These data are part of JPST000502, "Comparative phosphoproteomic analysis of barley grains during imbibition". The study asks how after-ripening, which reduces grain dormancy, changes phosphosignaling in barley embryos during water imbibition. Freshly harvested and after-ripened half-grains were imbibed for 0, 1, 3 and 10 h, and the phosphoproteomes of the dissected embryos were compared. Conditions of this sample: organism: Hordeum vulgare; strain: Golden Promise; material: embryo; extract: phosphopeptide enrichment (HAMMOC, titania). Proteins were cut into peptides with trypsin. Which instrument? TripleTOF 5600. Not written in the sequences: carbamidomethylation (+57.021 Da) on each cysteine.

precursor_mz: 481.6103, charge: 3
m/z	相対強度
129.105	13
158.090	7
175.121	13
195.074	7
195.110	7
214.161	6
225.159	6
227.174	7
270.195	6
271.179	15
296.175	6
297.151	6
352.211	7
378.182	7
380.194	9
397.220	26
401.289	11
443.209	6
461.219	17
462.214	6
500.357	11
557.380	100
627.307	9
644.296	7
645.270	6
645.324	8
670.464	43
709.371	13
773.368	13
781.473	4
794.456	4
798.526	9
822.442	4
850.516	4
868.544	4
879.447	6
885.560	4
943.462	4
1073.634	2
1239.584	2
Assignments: 158.090 (y(1)-NH3), 175.121 (y(1)), 270.195 (y(2)-H2O), 271.179 (y(2)-NH3), 296.175 (b(3)-H2O), 297.151 (b(3)-NH3), 378.182 (b(7)-H2O(2+)), 397.220 (b(4)-CH4SO), 401.289 (y(3)), 443.209 (b(4)-H2O), 461.219 (b(4)), 500.357 (y(4)), 557.380 (y(5)), 627.307 (b(6)-H2O), 670.464 (y(6)), 709.371 (b(7)-CH4SO), 773.368 (b(7)), 798.526 (y(7)), 868.544 (y(8)-NH3), 885.560 (y(8)), 943.462 (b(9))
ID: KGQM[Oxidation]PSQIGVLLR, firm
Modifications: oxidation on M4; Calculated mass: 1441.8075 Da; Cleavages seen: 8 of 12; Stretches of unproven order: K1-M4